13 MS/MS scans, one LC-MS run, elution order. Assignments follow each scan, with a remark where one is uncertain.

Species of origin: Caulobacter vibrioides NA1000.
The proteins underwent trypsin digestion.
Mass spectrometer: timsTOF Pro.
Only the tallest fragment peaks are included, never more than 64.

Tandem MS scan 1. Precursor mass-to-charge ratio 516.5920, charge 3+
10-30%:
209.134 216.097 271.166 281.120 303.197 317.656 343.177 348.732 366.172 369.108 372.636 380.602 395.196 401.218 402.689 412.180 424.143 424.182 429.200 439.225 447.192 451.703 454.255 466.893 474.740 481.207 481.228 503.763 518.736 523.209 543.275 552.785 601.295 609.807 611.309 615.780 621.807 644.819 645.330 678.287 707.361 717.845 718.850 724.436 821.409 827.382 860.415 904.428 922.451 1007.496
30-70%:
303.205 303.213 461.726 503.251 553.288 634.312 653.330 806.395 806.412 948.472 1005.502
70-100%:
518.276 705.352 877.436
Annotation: 877.436 -> y8, 705.352 -> y6, 634.312 -> y5, 1005.502 -> y10, 303.213 -> y2, 806.395 -> y7, 948.472 -> y9, 503.251 -> y10 2+, 609.807 -> y12 2+, 717.845 -> y14 2+, 439.225 -> y8 2+, 601.295 -> y12-NH3 2+, 543.275 -> b5, 552.785 -> y11 2+, 401.218 -> y3-NH3, 860.415 -> y8-NH3, 474.740 -> y9 2+
Best hit: IQ[+0.9840]SNVGAATADTDKR [confident, 98%]
Precursor mass error: -2.9 ppm; Residues whose order the peaks leave open: Q2-S3, D11-D13, K14-R15

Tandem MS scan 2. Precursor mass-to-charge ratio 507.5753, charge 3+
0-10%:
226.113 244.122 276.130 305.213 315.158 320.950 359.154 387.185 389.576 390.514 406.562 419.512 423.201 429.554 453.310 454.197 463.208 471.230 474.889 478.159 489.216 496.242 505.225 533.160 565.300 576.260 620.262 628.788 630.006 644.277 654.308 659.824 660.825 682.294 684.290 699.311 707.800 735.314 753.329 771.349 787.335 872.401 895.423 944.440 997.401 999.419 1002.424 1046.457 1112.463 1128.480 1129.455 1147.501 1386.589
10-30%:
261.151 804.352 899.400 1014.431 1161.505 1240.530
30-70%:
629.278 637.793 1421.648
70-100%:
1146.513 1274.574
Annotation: 1274.574 -> y11, 1146.513 -> y10, 637.793 -> y11 2+, 1421.648 -> y12, 629.278 -> y11-NH3 2+, 261.151 -> y2, 804.352 -> y7, 576.260 -> y5, 628.788 -> y11-H2O 2+, 505.225 -> y4, 471.230 -> int. QGER, 787.335 -> y7-NH3, 359.154 -> y3-NH3
Best hit: VFQGERPMAQ[+0.9840]DNK [probable, 95%]
Precursor mass error: -3.2 ppm; Residues whose order the peaks leave open: G4-R6, P7-M8, Q10-D11, N12-K13

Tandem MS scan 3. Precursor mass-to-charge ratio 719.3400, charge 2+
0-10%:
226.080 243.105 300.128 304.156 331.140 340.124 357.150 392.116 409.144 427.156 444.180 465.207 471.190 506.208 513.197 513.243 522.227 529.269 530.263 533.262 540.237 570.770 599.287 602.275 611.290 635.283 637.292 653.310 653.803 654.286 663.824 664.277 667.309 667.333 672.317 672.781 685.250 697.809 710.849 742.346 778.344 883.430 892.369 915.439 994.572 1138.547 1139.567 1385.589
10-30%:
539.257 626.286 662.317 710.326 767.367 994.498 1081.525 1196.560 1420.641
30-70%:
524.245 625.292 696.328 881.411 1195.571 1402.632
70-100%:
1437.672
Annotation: 1437.672 -> precursor, 881.411 -> y8, 1195.571 -> y12, 696.328 -> y6, 524.245 -> y4, 625.292 -> y5, 767.367 -> y7, 994.498 -> y9, 539.257 -> b6-H2O, 662.317 -> y13 2+, 1081.525 -> y10, 710.326 -> precursor-H2O 2+, 742.346 -> b8, 300.128 -> b3, 340.124 -> b4-NH3, 1138.547 -> y11, 540.237 -> b6-NH3, 357.150 -> b4, 444.180 -> b5, 243.105 -> b2, 226.080 -> b2-NH3, 304.156 -> y2, 653.803 -> y13-NH3 2+, 427.156 -> b5-NH3, 654.286 -> b7-NH3
Best hit: NQGGSINAATGYER [confident, 99%]
Precursor mass error: +0.7 ppm; Residues whose order the peaks leave open: G11-Y12, E13-R14

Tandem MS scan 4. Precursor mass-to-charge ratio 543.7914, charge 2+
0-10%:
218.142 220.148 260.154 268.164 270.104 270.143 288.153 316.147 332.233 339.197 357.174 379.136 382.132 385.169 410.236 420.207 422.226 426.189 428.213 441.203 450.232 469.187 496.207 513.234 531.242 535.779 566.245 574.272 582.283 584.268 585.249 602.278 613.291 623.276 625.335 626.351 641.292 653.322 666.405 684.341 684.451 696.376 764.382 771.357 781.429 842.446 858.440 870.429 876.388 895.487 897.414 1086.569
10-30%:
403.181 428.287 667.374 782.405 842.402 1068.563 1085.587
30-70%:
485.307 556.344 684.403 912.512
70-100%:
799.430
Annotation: 799.430 -> y8, 556.344 -> y6, 485.307 -> y5, 684.403 -> y7, 912.512 -> y9, 667.374 -> y7-NH3, 782.405 -> y8-NH3, 428.287 -> y4, 403.181 -> b4, 602.278 -> b6, 531.242 -> b5, 357.174 -> int. LDQ, 895.487 -> y9-NH3, 316.147 -> int. SLD, 585.249 -> b6-NH3, 584.268 -> b6-H2O, 641.292 -> b7-H2O, 385.169 -> b4-H2O, 270.143 -> b3-H2O, 513.234 -> b5-H2O, 268.164 -> int. GPI, 428.213 -> int. LDQA, 288.153 -> b3
Best hit: SSLDQAGPIAK [confident, 99%]
Precursor mass error: -3.2 ppm; Residues whose order the peaks leave open: P8-K11

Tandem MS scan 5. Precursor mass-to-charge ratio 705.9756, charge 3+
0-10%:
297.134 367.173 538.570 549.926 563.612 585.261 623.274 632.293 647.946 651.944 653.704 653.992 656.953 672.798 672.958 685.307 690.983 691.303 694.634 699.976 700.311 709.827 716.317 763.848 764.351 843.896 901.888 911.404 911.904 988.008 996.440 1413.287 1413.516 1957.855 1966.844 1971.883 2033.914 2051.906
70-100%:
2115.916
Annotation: 2115.916 -> precursor, 1957.855 -> y17, 700.311 -> precursor-NH3 3+, 996.440 -> b9, 672.798 -> b12 2+, 716.317 -> b13 2+, 367.173 -> b4, 699.976 -> precursor-H2O 3+, 764.351 -> b7, 763.848 -> b14-H2O 2+
Best hit: TGHAM[+15.9949]LHTMYGQSLAHDTE [probable, 85%]; else TGHAMLHTM[+15.9949]YGQSLAHDTE [unlikely, 5%]
The doubt is over which residue is modified.
Precursor mass error: -4.7 ppm; Residues whose order the peaks leave open: T1-G2, H3-A4, M5-H7, T8-M9, Y10-Q12, L14-E19

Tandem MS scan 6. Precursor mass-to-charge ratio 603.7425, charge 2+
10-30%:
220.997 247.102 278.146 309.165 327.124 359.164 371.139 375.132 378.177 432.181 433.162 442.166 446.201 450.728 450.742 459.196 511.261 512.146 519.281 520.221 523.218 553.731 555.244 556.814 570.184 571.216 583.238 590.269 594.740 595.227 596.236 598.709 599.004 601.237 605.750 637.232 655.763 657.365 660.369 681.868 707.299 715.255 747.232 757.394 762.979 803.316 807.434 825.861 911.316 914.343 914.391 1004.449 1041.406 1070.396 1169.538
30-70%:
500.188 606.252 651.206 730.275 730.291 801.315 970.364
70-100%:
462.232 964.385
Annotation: no assignments
Best hit: no reliable match

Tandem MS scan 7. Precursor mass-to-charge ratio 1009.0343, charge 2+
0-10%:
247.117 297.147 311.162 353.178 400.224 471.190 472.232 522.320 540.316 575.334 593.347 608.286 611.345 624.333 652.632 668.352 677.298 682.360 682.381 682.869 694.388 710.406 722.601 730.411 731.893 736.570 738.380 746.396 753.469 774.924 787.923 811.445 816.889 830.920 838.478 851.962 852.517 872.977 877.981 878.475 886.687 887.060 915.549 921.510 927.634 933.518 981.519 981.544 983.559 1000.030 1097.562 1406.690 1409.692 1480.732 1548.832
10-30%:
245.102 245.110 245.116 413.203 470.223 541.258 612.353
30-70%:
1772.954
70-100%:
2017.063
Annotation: 2017.063 -> precursor, 1772.954 -> b20, 541.258 -> y6, 470.223 -> y5, 413.203 -> y4, 245.116 -> y2, 611.345 -> b7, 878.475 -> b20-NH3 2+, 1406.690 -> y15, 981.544 -> b11, 1000.030 -> precursor-H2O 2+, 540.316 -> b6, 877.981 -> b20-H2O 2+, 682.360 -> b15 2+, 593.347 -> b7-H2O, 921.510 -> y10
Best hit: AKTPAAAPTATDPVAIAGPAPE [probable, 90%]
Precursor mass error: +0.6 ppm; Residues whose order the peaks leave open: A1-A6, P8-T11, P13-A15, P19-A20, P21-E22

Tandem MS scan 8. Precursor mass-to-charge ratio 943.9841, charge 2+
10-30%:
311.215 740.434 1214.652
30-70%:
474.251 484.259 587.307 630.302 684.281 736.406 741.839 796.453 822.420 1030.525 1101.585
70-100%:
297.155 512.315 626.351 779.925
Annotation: 1030.525 -> y8, 484.259 -> b5, 1101.585 -> y9
Best hit: GQANLLADARAREDIDR as its M+3 isotope [possible, 45%]; else GQAN[+0.9840]LLADARAREDIDR as its M+2 isotope [unlikely, 5%]; else GQ[+0.9840]ANLLADARAREDIDR as its M+2 isotope [unlikely, 5%]
Deamidation and a 13C precursor both add about 1 Da.

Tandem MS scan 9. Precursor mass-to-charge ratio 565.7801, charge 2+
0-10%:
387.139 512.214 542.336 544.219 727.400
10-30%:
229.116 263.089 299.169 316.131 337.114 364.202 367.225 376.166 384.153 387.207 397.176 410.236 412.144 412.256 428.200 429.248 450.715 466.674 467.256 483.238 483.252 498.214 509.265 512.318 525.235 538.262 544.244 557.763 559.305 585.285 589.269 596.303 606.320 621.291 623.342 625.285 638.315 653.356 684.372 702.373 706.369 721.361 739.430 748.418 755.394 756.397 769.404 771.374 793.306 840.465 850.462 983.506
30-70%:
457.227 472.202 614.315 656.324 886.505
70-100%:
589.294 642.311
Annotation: 642.311 -> b7, 614.315 -> a7, 755.394 -> b8, 263.089 -> y2, 983.506 -> b10, 850.462 -> b9-H2O, 727.400 -> a8
Best hit: VDADLGAILDE [likely, 75%]

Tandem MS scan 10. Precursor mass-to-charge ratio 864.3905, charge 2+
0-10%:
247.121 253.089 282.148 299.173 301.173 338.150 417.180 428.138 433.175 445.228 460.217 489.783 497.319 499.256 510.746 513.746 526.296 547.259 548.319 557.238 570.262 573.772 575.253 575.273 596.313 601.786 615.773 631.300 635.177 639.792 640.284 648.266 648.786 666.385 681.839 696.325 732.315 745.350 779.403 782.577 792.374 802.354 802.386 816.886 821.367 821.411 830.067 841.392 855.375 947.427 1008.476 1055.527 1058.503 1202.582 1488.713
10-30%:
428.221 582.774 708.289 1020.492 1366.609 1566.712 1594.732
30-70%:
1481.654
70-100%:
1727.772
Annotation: 1727.772 -> precursor, 1481.654 -> b14, 1594.732 -> b15, 1020.492 -> b9, 1366.609 -> b13, 708.289 -> y7, 582.774 -> b11 2+, 573.772 -> b11-H2O 2+, 855.375 -> precursor-H2O 2+, 821.367 -> y8, 732.315 -> b14-H2O 2+, 510.746 -> b9 2+, 253.089 -> b2
Best hit: DHPYGHTVIGSMADLD [likely, 70%]

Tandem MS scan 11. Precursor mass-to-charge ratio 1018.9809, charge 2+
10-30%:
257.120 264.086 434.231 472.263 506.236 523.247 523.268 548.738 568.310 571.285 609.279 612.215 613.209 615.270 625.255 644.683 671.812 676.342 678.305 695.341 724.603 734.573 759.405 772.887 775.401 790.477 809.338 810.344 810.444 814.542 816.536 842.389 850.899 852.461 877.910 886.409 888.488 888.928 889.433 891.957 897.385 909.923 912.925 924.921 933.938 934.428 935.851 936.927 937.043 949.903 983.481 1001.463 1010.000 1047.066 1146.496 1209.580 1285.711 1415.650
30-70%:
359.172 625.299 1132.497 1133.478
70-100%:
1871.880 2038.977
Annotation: 1871.880 -> b18, 1132.497 -> b10, 678.305 -> y7-NH3, 695.341 -> y7, 523.247 -> y5, 676.342 -> b6, 568.310 -> int. PIATGQ, 671.812 -> b12 2+, 615.270 -> b11 2+, 933.938 -> y17 2+, 924.921 -> y17-H2O 2+, 983.481 -> y18 2+, 506.236 -> int. AYDR
Best hit: AVAYDRDPEDPIATGQATF [likely, 65%]

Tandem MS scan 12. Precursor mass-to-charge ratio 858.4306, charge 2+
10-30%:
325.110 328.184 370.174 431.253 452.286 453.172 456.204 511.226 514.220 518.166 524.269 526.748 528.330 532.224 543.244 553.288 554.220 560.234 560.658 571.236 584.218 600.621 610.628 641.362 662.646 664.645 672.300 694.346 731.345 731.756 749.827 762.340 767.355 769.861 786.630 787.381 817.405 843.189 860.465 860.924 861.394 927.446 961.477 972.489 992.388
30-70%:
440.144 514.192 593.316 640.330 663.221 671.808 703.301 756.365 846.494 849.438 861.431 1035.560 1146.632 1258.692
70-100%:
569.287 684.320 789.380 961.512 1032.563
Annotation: 684.320 -> b7, 961.512 -> y9, 1032.563 -> y10, 440.144 -> b5-H2O, 846.494 -> y8, 849.438 -> precursor-H2O 2+, 571.236 -> b6, 543.244 -> a6
Best hit: DSN[-17.0265]GTLLADGDTVTLIK [unlikely, 35%]

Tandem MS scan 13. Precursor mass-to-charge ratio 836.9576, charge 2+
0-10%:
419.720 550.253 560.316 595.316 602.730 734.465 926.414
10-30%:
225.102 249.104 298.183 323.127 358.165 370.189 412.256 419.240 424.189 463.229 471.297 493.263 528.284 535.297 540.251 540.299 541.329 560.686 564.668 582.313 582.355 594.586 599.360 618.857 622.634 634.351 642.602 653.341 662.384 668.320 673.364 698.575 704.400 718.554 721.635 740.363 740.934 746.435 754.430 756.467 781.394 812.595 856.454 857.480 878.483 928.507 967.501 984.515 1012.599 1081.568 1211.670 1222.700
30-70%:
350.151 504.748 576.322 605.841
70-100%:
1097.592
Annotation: 1097.592 -> b12, 350.151 -> y3, 576.322 -> y5, 967.501 -> b11-NH3, 856.454 -> b9, 249.104 -> y2, 528.284 -> b5, 984.515 -> b11, 740.363 -> b8-NH3, 746.435 -> y7
Best hit: TALQNAASVAGLLITTE [likely, 80%]